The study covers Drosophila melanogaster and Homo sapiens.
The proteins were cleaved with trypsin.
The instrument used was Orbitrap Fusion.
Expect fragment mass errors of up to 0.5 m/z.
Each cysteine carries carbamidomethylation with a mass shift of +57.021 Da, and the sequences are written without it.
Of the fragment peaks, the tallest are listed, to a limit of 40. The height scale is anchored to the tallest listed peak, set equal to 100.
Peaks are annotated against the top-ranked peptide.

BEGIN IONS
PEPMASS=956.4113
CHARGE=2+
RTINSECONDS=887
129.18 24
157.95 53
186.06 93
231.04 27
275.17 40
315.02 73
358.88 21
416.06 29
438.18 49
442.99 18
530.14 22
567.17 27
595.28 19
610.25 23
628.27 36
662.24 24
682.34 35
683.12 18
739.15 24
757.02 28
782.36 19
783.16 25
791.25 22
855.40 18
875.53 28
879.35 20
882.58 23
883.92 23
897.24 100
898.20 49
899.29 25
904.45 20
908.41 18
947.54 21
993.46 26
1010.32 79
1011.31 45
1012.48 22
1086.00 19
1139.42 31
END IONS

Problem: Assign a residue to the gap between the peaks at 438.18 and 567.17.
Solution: Subtraction gives 128.99, which matches the residue mass of glutamate (E) (129.04).

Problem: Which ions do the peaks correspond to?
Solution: 157.95 is a2; 186.06 is b2; 275.17 is y3; 315.02 is b3; 416.06 is b4; 438.18 is y4; 530.14 is b5; 567.17 is y5; 628.27 is b6-NH3; 682.34 is y6; 757.02 is b7-NH3; 783.16 is y7; 879.35 is y8-H2O; 897.24 is y8; 898.20 is y8 M+1; 947.54 is p-H2O++; 1010.32 is y9; 1011.31 is y9 M+1

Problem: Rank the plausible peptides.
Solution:
#1 NAETNDEQINTDEYGAK [secure]

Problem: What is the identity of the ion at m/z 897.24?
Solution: The signal at m/z 897.24 corresponds to y8, namely the last 8 residues (NTDEYGAK), charge 1+.

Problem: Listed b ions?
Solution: b2, b3, b4 and b5.